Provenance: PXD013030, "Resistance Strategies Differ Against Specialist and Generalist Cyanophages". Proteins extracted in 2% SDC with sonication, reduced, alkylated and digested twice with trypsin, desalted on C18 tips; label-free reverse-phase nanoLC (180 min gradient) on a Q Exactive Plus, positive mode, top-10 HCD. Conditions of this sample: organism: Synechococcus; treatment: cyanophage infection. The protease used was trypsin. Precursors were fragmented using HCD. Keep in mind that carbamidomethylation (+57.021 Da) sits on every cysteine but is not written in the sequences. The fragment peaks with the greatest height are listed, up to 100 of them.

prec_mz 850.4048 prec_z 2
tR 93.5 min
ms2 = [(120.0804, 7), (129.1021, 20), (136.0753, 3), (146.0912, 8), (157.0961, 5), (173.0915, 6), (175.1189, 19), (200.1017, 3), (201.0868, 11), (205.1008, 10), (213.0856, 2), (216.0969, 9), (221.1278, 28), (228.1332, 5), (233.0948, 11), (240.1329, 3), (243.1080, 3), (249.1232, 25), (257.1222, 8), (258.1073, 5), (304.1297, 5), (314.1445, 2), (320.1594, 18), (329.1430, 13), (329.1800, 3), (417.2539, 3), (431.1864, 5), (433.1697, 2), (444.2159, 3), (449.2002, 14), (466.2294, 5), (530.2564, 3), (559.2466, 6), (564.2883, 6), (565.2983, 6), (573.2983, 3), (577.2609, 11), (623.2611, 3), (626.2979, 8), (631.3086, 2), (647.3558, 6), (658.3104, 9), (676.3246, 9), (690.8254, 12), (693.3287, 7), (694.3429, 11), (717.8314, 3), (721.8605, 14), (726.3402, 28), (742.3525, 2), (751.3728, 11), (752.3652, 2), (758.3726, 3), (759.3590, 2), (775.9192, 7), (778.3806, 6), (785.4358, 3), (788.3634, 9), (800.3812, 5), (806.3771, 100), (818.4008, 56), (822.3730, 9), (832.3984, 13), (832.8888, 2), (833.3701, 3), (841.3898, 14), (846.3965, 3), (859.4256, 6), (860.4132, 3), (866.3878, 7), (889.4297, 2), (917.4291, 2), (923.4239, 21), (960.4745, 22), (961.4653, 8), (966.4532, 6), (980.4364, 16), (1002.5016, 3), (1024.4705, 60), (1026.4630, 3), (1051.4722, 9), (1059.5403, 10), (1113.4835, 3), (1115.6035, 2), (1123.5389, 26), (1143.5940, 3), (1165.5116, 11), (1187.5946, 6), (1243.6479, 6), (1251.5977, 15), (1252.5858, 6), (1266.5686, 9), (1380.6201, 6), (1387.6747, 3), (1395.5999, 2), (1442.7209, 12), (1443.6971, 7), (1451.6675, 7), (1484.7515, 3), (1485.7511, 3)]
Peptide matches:
- TFAEQVTTEEM(+15.99)NKR - 99%
PTMs: oxidation on M11
Molecular formula: C70H114N20O27S
Mass error: +4.0 ppm
Bond coverage: 11 of 13
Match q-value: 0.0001
Measured neutral mass: 1698.795 Da
Stretches of unproven order: T1-F2, N12-K13
Annotated peaks: 175.1189 (y1 +R) | 417.2539 (y3 +NK) | 564.2883 (y4 +M(+15.99)) | 693.3287 (y5 +E) | 822.3730 (y6 +E) | 923.4239 (y7 +T) | 1024.4705 (y8 +T) | 1123.5389 (y9 +V) | 1251.5977 (y10 +Q) | 626.2979 (y10^2) | 1380.6201 (y11 +E) | 690.8254 (y11^2) | 1451.6675 (y12 +A) | 726.3402 (y12^2) | 249.1232 (b2 +TF) | 320.1594 (b3 +A) | 449.2002 (b4 +E) | 577.2609 (b5 +Q) | 676.3246 (b6 +V) | 758.3726 (y6-64) | 859.4256 (y7-64) | 960.4745 (y8-64) | 1059.5403 (y9-64) | 1187.5946 (y10-64) | 1387.6747 (y12-64) | 694.3429 (y12-64^2) | 717.8314 (y12-17^2) | 431.1864 (b4-18) | 559.2466 (b5-18) | 658.3104 (b6-18) | 759.3590 (b7-18) | 860.4132 (b8-18) | 221.1278 (a2) | 818.4008 (parent-64^2) | 841.3898 (parent-18^2) | 329.1430 (internal-AEQ) | 329.1800 (internal-QVT) | 120.0804 (imm. F)